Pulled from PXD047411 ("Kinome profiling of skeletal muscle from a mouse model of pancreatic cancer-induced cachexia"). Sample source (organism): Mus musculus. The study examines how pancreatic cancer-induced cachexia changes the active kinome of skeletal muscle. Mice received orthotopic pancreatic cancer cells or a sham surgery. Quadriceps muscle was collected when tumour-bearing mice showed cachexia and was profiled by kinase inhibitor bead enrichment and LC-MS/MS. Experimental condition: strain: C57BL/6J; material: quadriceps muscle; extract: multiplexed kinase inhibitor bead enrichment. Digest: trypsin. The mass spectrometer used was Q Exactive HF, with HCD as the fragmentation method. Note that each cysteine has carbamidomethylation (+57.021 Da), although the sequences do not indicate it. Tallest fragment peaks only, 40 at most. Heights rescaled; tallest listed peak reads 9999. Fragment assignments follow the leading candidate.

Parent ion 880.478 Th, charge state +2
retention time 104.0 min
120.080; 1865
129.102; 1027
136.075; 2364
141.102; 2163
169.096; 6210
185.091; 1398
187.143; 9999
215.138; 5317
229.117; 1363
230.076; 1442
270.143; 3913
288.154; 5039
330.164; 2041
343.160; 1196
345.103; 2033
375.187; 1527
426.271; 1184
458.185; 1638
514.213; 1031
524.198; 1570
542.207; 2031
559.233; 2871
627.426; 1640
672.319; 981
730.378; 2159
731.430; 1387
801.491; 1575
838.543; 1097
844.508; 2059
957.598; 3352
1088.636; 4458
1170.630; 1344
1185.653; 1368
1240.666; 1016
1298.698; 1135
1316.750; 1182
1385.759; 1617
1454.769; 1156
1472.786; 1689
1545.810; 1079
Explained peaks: 731.430 [y7] | 844.508 [y8 +I] | 957.598 [y9 +L] | 1088.636 [y10 +M] | 1316.750 [y12 +DI] | 1545.810 [y14 +DN] | 215.138 [b2 +TL] | 330.164 [b3 +D] | 559.233 [b5 +ND] | 672.319 [b6 +I] | 542.207 [b5-NH3] | 187.143 [a2] | 185.091 [int. SP] | 229.117 [int. LD] | 230.076 [int. DN] | 270.143 [int. LSS-H2O] | 288.154 [int. LSS] | 343.160 [int. LDN] | 345.103 [int. DND] | 458.185 [int. LDND]
Plausible peptides:
1) TLDNDIMLIKLSSPVT (99%)
Modified residues: none | Molecular formula: C77H134N18O26S | Bond coverage: 8 of 15 | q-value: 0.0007 | Precursor neutral mass: 1758.941 Da | Cleavage: one end was not made by the enzyme | Residues the ladder does not order: T1-L2, K10-T16